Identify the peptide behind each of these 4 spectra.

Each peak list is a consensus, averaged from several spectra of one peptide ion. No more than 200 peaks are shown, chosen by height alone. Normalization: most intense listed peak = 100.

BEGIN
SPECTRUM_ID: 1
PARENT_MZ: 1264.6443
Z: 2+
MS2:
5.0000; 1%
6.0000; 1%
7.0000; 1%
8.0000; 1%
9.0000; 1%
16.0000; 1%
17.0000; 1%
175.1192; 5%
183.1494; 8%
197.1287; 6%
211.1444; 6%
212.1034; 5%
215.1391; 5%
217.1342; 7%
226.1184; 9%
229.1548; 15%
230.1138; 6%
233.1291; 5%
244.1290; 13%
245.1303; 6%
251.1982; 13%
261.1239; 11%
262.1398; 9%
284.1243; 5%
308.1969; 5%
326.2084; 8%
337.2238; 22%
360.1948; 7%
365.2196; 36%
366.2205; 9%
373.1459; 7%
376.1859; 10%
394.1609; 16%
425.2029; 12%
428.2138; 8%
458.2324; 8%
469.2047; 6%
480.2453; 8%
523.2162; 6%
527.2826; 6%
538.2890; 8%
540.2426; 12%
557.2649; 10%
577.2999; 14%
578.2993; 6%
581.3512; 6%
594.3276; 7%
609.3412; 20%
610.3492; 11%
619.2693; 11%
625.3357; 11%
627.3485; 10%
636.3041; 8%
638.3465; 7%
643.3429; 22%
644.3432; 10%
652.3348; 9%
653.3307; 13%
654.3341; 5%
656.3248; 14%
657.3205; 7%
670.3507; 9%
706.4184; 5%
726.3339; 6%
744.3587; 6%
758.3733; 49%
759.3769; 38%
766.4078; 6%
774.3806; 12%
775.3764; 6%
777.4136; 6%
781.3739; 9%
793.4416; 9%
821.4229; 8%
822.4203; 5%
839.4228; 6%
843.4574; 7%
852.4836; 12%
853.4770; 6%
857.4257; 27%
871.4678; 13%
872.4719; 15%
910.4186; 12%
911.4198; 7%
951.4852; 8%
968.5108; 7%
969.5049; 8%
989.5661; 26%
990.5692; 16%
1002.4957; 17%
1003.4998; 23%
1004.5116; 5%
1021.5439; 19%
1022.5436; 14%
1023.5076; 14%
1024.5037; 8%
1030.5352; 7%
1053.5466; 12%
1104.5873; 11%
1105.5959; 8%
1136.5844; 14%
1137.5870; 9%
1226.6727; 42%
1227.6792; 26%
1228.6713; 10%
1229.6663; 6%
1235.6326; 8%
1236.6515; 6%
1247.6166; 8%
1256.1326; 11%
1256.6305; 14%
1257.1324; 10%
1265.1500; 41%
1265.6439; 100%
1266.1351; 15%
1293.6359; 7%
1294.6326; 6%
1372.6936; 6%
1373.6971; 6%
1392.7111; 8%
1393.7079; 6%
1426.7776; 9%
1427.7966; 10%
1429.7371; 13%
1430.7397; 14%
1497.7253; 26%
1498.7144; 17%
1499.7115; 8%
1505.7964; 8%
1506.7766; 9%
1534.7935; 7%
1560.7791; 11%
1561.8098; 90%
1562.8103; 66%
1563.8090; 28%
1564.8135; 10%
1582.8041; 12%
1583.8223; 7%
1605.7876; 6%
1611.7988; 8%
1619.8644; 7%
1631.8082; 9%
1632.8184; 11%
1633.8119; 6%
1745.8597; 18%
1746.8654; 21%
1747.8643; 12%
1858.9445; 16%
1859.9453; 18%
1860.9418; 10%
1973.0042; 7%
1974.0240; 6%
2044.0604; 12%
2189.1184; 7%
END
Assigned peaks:
262.1398: y(2)+ +DK
425.2029: y(3)+ +Y
538.2890: y(4)+ +L
652.3348: y(5)+ +N
781.3739: y(6)+ +E
910.4186: y(7)+ +E
1023.5076: y(8)+ +I
1136.5844: y(9)+ +I
1235.6326: y(10)+ +V
1372.6936: y(11)+ +H
1429.7371: y(12)+ +G
1560.7791: y(13)+ +M
1631.8082: y(14)+ +A
1745.8597: y(15)+ +N
1858.9445: y(16)+ +L
373.1459: b(4)+
557.2649: b(6)+ +IA
670.3507: b(7)+ +L
968.5108: b(10)+ +LNA
1293.6359: b(13)+ +MGH
1392.7111: b(14)+ +V
1505.7964: b(15)+ +I
244.1290: y(2)-H2O+
469.2047: b(5)-NH3+
540.2426: b(6)-NH3+
653.3307: b(7)-NH3+
766.4078: b(8)-NH3+
951.4852: b(10)-NH3+
1973.0042: b(19)-H2O+
1265.6439: a(13)+
1256.1326: precursor-NH3++
654.3341: b(7)-NH3+ M+1
911.4198: y(7)+ M+1
969.5049: b(10)+ M+1
1024.5037: y(8)+ M+1
1137.5870: y(9)+ M+1
1236.6515: y(10)+ M+1
1256.6305: precursor-NH3++ M+1
1257.1324: precursor-NH3++ M+2
1294.6326: b(13)+ M+1
1373.6971: y(11)+ M+1
1393.7079: b(14)+ M+1
1430.7397: y(12)+ M+1
1506.7766: b(15)+ M+1
1632.8184: y(14)+ M+1
1633.8119: y(14)+ M+2
1746.8654: y(15)+ M+1
1747.8643: y(15)+ M+2
1859.9453: y(16)+ M+1
1860.9418: y(16)+ M+2
1974.0240: b(19)-H2O+ M+1
Potential peptides:
1. NGSNIALLNAMGHVIIEENLYDK (0.99)

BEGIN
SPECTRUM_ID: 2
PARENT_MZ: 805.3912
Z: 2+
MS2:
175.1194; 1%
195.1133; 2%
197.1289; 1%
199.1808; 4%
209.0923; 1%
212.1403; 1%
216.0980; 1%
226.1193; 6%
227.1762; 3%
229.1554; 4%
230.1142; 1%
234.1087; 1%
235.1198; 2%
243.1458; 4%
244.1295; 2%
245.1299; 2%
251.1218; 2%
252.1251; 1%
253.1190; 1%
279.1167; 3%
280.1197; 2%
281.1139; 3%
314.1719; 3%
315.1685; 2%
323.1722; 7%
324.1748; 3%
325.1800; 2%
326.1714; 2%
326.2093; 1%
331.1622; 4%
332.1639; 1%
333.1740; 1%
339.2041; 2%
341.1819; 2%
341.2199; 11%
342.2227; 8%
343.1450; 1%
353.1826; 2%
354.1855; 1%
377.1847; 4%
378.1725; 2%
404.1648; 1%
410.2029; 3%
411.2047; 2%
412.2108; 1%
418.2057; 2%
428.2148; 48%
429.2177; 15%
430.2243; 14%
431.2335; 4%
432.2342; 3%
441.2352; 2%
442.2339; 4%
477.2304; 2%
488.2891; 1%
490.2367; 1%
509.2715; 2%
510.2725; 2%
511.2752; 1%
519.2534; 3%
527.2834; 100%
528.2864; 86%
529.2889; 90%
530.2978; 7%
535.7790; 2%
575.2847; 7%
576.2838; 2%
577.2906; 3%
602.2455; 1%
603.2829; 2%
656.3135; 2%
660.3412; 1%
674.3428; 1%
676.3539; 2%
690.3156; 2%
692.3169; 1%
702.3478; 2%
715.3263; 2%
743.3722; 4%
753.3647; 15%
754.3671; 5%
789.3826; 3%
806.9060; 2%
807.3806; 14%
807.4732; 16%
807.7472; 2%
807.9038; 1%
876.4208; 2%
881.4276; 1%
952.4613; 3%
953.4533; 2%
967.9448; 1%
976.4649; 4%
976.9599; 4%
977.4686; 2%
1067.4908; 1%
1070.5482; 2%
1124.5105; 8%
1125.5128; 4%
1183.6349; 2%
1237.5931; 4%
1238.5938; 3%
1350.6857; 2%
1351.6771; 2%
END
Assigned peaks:
175.1194: y(1)+ +R
418.2057: y(4)+ +GGE
519.2534: y(5)+ +T
656.3135: y(6)+ +H
753.3647: y(7)+ +P
377.1847: y(7)++
881.4276: y(8)+ +Q
952.4613: y(9)+ +A
1067.4908: y(10)+ +D
1124.5105: y(11)+ +G
1237.5931: y(12)+ +L
1350.6857: y(13)+ +L
754.3671: y(7)+ M+1
953.4533: y(9)+ M+1
1125.5128: y(11)+ M+1
1238.5938: y(12)+ M+1
1351.6771: y(13)+ M+1
Potential peptides:
1. MQLLGDAQPHTGGER (0.90)

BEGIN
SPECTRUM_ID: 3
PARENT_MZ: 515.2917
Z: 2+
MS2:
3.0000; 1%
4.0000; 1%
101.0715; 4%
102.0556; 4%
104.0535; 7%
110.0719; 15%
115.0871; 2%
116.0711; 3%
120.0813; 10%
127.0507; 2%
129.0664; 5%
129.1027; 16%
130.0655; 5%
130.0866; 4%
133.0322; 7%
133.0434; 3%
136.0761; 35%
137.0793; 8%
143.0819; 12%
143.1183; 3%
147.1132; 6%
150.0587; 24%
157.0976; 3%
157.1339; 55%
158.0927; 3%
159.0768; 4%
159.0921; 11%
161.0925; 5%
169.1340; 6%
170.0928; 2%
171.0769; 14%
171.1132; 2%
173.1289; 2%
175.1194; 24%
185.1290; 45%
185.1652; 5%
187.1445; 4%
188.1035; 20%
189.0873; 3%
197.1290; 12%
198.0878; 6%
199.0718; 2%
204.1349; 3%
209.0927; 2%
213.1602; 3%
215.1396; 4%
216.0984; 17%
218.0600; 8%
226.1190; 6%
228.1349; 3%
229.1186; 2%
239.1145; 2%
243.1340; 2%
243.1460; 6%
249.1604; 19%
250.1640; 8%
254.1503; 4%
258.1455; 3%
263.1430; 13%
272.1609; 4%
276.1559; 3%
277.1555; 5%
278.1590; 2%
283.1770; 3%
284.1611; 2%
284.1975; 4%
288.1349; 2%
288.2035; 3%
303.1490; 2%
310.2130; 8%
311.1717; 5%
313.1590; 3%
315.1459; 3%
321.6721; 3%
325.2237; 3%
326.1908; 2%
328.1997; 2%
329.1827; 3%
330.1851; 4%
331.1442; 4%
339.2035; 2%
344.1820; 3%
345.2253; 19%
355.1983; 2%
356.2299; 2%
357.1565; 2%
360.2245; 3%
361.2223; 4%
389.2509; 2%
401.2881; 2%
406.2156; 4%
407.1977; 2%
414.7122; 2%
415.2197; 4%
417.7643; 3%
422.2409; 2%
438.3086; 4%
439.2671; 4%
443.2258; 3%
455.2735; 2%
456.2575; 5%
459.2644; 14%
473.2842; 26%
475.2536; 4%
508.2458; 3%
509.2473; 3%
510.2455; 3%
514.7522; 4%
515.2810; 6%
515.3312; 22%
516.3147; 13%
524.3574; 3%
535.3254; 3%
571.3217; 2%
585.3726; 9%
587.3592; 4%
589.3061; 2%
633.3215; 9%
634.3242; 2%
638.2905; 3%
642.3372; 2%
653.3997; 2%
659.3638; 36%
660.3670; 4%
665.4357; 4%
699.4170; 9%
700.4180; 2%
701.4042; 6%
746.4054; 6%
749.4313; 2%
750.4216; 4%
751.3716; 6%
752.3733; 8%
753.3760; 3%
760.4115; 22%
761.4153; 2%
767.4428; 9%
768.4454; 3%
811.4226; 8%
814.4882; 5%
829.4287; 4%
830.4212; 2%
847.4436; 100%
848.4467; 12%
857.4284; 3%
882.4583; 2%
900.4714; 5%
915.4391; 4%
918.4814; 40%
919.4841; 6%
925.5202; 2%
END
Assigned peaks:
150.0587: y(1)+ +M
263.1430: y(2)+ +I
459.2644: y(4)+ +PV
587.3592: y(5)+ +K
701.4042: y(6)+ +N
814.4882: y(7)+ +L
216.0984: b(2)+ +NT
329.1827: b(3)+ +L
443.2258: b(4)+ +N
571.3217: b(5)+ +K
767.4428: b(7)+ +PV
198.0878: b(2)-H2O+
199.0718: b(2)-NH3+
311.1717: b(3)-H2O+
277.1555: b(5)-H2O++
749.4313: b(7)-H2O+
750.4216: b(7)-NH3+
188.1035: a(2)+
104.0535: M immonium
768.4454: b(7)+ M+1
Potential peptides:
1. NTLNKPVIM (0.99)

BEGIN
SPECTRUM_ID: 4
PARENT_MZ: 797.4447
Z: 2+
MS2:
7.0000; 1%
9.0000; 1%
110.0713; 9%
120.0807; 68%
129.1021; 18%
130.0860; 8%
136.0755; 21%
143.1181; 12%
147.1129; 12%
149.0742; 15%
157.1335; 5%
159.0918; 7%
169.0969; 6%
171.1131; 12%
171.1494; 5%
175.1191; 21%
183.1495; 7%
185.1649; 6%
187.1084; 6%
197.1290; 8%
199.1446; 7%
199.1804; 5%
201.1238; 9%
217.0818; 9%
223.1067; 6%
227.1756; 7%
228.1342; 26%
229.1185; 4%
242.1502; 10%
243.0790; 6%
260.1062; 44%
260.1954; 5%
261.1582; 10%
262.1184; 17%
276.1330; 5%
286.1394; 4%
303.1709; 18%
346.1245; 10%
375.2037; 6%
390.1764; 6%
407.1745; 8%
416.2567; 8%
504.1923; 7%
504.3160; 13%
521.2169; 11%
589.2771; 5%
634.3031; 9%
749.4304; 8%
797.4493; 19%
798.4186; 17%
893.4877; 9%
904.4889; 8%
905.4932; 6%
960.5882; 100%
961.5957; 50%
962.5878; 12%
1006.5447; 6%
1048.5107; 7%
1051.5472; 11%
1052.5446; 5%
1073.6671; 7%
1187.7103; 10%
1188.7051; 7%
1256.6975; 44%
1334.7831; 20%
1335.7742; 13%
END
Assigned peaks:
175.1191: y(1)+ +R
960.5882: y(8)+
1073.6671: y(9)+ +I
1187.7103: y(10)+ +N
1334.7831: y(11)+ +F
260.1062: b(2)+ +MQ
407.1745: b(3)+ +F
521.2169: b(4)+ +N
634.3031: b(5)+ +I
243.0790: b(2)-NH3+
504.1923: b(4)-NH3+
797.4493: precursor++
199.1804: internal LL-CO
227.1756: internal LL
228.1342: internal NI
261.1582: internal LF
262.1184: internal FN
276.1330: internal QF
375.2037: internal FNI
390.1764: internal QFN
120.0807: F immonium
961.5957: y(8)+ M+1
962.5878: y(8)+ M+2
1188.7051: y(10)+ M+1
1335.7742: y(11)+ M+1
Potential peptides:
1. MQFNIPTLLTLFR (0.90)

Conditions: In terms of species, the sample is from Escherichia coli. Peptide fragmentation: HCD.